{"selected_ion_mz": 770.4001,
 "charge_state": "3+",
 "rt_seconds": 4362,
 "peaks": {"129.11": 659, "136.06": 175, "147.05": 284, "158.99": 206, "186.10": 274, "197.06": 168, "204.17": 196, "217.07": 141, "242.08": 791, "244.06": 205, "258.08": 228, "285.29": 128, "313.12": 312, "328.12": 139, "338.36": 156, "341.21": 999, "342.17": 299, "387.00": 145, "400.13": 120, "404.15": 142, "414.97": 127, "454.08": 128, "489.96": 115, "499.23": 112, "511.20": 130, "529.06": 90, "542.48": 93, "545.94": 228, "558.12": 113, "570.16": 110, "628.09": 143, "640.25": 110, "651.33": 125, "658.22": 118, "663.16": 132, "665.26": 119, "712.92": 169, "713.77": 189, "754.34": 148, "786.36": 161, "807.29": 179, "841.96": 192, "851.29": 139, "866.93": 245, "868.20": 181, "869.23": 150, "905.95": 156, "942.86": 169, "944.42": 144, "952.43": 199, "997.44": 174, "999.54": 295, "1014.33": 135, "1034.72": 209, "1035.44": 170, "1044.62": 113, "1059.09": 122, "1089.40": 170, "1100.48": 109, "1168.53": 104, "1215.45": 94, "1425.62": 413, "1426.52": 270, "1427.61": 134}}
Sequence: AAVAWEAGKPLSMEEVEVAPPK [0.99]
Modified residues: none | Theoretical neutral mass: 2308.1773 Da | Error: +0.5 ppm | Intensity explained: 44% | Backbone bonds with an ion: 13 of 21 | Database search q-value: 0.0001
Marked peaks: 129.11 -> y1-H2O, 147.05 -> y1, 158.99 -> imm(W), 242.08 -> b3, 244.06 -> y2, 313.12 -> b4, 341.21 -> y3, 499.23 -> b5, 511.20 -> y5, 640.25 -> y6, 665.26 -> y12++, 713.77 -> y13++, 786.36 -> b15++, 905.95 -> y17++, 997.44 -> y9, 1034.72 -> y19++, 1215.45 -> y11, 1425.62 -> y13, 1426.52 -> y13 isotope

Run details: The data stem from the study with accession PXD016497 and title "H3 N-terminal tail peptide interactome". The sample was sourced from Xenopus laevis. Conditions of this sample: material: egg extract; extract: biotinylated H3.3 N-terminal tail peptide pull-down, streptavidin beads. The enzyme used for digestion was trypsin. The fragmentation method was HCD, and the measurements were made on Orbitrap Fusion. The fragment scans are low resolution (about ±0.5 m/z).